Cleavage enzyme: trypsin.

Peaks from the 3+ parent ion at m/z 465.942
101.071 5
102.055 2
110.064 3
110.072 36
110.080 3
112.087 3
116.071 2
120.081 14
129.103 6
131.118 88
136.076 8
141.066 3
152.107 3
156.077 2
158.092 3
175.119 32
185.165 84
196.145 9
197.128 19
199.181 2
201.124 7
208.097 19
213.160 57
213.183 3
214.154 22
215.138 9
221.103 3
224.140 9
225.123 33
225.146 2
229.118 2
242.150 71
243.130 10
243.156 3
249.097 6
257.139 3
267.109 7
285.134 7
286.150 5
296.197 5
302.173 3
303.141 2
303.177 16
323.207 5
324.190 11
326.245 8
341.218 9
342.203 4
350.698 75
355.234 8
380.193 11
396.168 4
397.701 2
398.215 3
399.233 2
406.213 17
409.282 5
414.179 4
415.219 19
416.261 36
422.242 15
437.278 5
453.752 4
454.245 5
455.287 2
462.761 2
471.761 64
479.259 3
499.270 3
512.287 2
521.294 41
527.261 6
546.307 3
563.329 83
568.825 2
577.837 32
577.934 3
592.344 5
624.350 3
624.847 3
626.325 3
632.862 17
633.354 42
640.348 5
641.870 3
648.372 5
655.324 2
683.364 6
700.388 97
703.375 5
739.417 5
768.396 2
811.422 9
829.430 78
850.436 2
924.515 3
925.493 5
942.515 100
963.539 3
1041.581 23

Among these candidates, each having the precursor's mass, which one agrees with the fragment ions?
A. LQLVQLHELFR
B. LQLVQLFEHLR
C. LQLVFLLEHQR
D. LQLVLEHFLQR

Candidate D, LQLVLEHFLQR.

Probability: 99%
Peak assignments: 942.515 (y7+), 700.388 (y5+), 185.165 (internal-LV-CO), 563.329 (y4+), 829.430 (y6+), 350.698 (y5++), 242.150 (b2+), 471.761 (y7++), 213.160 (internal-LV), 633.354 (y10-NH3++), 521.294 (y8++), 416.261 (y3+), 110.072 (imm. H), 225.123 (b2-NH3+), 175.119 (y1+), 577.837 (y9++), 1041.581 (y8+), 214.154 (a2+), 415.219 (y6++), 406.213 (y6-H2O++), 632.862 (y10-H2O++), 303.177 (y2+), 120.081 (imm. F), 324.190 (internal-VLE-H2O), 380.193 (internal-LEH), 811.422 (y6-H2O+), 341.218 (internal-QLV), 224.140 (b2-H2O+), 355.234 (b3+), 326.245 (internal-LVL), 267.109 (internal-EH), 285.134 (internal-HF), 527.261 (internal-LEHF), 249.097 (internal-EH-H2O), 683.364 (y5-NH3+), 101.071 (imm. Q), 286.150 (y2-NH3+), 437.278 (b4-NH3+), 925.493 (y7-NH3+), 414.179 (internal-EHF), 396.168 (internal-EHF-H2O), 342.203 (internal-VLE), 479.259 (internal-VLEH), 546.307 (y4-NH3+), 641.870 (y10++), 112.087 (imm. R-NH3), 398.215 (internal-HFL), 158.092 (y1-NH3+), 257.139 (internal-HF-CO), 462.761 (y7-H2O++), 512.287 (y8-H2O++), 102.055 (imm. E), 399.233 (y3-NH3+), 455.287 (internal-LVLE)